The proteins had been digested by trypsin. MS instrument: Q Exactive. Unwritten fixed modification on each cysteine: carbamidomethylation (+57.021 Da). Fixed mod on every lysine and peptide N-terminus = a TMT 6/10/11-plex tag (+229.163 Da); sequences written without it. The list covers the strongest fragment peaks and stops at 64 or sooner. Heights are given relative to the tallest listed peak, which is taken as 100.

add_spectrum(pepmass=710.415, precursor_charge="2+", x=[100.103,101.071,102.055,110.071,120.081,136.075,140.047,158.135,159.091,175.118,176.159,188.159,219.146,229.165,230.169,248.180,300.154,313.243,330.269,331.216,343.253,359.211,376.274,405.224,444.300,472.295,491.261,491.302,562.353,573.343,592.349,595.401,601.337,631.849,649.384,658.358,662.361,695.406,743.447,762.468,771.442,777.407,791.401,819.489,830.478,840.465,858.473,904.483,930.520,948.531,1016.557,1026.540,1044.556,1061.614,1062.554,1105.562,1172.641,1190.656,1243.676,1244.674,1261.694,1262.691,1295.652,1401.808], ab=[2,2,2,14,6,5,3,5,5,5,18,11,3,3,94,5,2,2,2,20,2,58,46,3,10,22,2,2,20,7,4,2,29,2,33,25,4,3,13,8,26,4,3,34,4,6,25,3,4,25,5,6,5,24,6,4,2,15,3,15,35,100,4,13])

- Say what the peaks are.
    102.055 Imm-E
  159.091 Imm-W
  230.169 whole tag
  300.154 internal IEG
  331.216 a1
  359.211 b1
  376.274 y1
  444.300 a2
  472.295 b2
  562.353 y2
  573.343 a3
  601.337 b3
  649.384 y3
  658.358 b4
  743.447 a5
  762.468 y4
  771.442 b5
  819.489 y5
  830.478 a6
  840.465 b6-H2O
  858.473 b6
  930.520 y6-H2O
  948.531 y6
  1016.557 a7
  1026.540 b7-H2O
  1044.556 b7
  1061.614 y7

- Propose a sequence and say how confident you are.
  EIEGLSWK (firm, 99%)

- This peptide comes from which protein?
  threonine--tRNA ligase (NEMVEDRAFT_v1g138104, A7SYN7), residues 11 to 18.

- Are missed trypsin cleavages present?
  It has none.

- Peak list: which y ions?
  y1, y2, y3, y4, y5, y6 and y7.

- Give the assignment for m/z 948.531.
  The ion y6 gives the peak at m/z 948.531; it corresponds to the last 6 residues (EGLSWK), charge 1+.